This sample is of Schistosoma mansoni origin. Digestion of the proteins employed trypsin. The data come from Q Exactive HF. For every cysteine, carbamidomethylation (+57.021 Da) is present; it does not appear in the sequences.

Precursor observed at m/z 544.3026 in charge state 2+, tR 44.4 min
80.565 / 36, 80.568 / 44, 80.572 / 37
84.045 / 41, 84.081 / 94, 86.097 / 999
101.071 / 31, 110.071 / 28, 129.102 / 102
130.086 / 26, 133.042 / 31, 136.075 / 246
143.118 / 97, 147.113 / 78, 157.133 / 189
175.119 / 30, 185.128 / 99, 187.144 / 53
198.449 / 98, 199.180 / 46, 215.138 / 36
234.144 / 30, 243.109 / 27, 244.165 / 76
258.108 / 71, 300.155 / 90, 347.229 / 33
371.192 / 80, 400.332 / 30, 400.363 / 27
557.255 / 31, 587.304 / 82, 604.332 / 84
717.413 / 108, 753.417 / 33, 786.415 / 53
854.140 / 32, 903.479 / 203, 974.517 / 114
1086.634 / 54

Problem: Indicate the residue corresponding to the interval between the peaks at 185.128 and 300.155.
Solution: They sit 115.027 apart, and that matches aspartate (D) (residue mass 115.027).

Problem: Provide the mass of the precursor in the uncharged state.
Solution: From (m/z − 1.00728) × 2 we get 1086.591 Da.

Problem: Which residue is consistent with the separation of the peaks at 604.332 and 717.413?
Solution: The peaks are 113.081 apart, matching leucine or isoleucine (L/I) with residue mass 113.084.

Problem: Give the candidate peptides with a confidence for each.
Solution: LADAIQELSK (high)

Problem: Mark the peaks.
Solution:
147.113  y1
234.144  y2
347.229  y3
604.332  y5
717.413  y6
903.479  y8
974.517  y9
185.128  b2
300.155  b3
371.192  b4
129.102  y1-H2O
130.086  y1-NH3
587.304  y5-NH3
157.133  a2
258.108  int. QE
84.045  Imm-E-H2O
84.081  Imm-K-NH3
86.097  Imm-L/I
101.071  Imm-Q